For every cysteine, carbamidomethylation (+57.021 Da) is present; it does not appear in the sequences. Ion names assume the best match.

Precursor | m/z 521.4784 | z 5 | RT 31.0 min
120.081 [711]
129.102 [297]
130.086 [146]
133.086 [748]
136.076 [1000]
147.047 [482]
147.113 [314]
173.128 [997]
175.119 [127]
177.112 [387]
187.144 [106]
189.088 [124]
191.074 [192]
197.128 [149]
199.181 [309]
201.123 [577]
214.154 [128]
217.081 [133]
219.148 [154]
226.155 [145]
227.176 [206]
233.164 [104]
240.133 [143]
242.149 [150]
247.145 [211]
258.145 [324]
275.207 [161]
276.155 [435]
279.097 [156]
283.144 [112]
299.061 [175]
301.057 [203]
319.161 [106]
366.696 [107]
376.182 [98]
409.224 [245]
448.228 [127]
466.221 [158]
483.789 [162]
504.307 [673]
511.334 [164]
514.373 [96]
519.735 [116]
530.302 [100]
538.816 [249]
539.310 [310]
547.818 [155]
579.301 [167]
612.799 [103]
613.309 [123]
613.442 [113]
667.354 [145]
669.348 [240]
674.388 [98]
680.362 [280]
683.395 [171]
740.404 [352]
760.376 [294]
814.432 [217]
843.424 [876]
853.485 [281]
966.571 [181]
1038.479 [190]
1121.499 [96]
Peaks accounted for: immonium F = 120.081; y(1)-18 = 129.102; y(1)-17 = 130.086; immonium Y = 136.076; y(1) = 147.113; a(2) = 233.164; int TVG-18 = 240.133; int TVG = 258.145; y(2) = 275.207; y(8)^2 = 483.789; y(4) = 511.334; b(8)^2 = 519.735; y(9)-18^2 = 538.816; y(9)-17^2 = 539.310; y(9)^2 = 547.818; b(5) = 613.309; y(12)-18^2 = 674.388; y(12)^2 = 683.395; y(6) = 740.404; b(6) = 760.376; y(7) = 853.485; y(8) = 966.571; b(9)-18 = 1121.499
Suggested sequence: LFHTNFYDTVGTIQLINDHVKK, 0.99
Calculated mass: 2602.3544 Da | Error: +0.5 ppm | Bond coverage: 11 of 21 | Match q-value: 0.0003 | Order taken from the database: L1-N5, Y7-D8, T9-V10, G11-I13, N17-D18, H19-V20

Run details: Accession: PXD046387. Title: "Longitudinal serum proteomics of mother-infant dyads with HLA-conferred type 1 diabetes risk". Species: Homo sapiens. Serum proteomes were profiled longitudinally in mother-infant dyads with HLA-conferred type 1 diabetes susceptibility, where infants were weaned to extensively hydrolyzed or regular infant formula. Maternal samples were taken in pregnancy, at delivery and postpartum, and infant samples from cord blood onward, to study feeding effects, dyad correlations and perinatal and age-related changes. Sample details: material: cord blood serum; clinical group: HLA-conferred type 1 diabetes risk; time: birth. enzyme=trypsin. Instrument: Q Exactive HF; fragmentation: HCD.